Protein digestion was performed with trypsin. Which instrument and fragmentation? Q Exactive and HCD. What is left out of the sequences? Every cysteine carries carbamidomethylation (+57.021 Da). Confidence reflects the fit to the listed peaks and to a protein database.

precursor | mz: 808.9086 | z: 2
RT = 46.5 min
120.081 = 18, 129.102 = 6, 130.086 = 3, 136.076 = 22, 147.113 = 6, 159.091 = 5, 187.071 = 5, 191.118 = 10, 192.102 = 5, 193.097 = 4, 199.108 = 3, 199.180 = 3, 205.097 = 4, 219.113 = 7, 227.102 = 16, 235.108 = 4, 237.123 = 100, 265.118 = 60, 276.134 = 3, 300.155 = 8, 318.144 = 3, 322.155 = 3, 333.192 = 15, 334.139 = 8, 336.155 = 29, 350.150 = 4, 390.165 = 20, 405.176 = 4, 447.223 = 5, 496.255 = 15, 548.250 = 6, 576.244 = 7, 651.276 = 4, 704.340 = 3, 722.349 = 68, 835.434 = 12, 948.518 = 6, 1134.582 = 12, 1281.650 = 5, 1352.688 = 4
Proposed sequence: TYAFGEIIPEYWK (confidence 99%)
Molecular formula: C80H109N15O21
Precursor error: +6.4 ppm
Intensity explained: 97%
Order not shown by the fragments: T1-Y2, G5-E6, P9-E10
Fragment annotation:
| m/z | ion |
|---|---|
| 120.081 | F immonium |
| 129.102 | y1-H2O |
| 130.086 | y1-NH3 |
| 136.076 | Y immonium |
| 147.113 | y1 |
| 159.091 | W immonium |
| 187.071 | int GE |
| 191.118 | int AF-CO |
| 199.108 | int PE-CO |
| 205.097 | int FG |
| 219.113 | int AF |
| 227.102 | int PE |
| 235.108 | int YA |
| 237.123 | a2 |
| 265.118 | b2 |
| 276.134 | int AFG |
| 300.155 | int GEI |
| 318.144 | b3-H2O |
| 322.155 | int YW-CO |
| 333.192 | y2 |
| 334.139 | int FGE |
| 336.155 | b3 |
| 350.150 | int YW |
| 390.165 | int PEY |
| 405.176 | int AFGE |
| 447.223 | int FGEI |
| 496.255 | y3 |
| 576.244 | int PEYW |
| 651.276 | b6-H2O |
| 704.340 | y5-H2O |
| 722.349 | y5 |
| 835.434 | y6 |
| 948.518 | y7 |
| 1134.582 | y9 |
| 1281.650 | y10 |
| 1352.688 | y11 |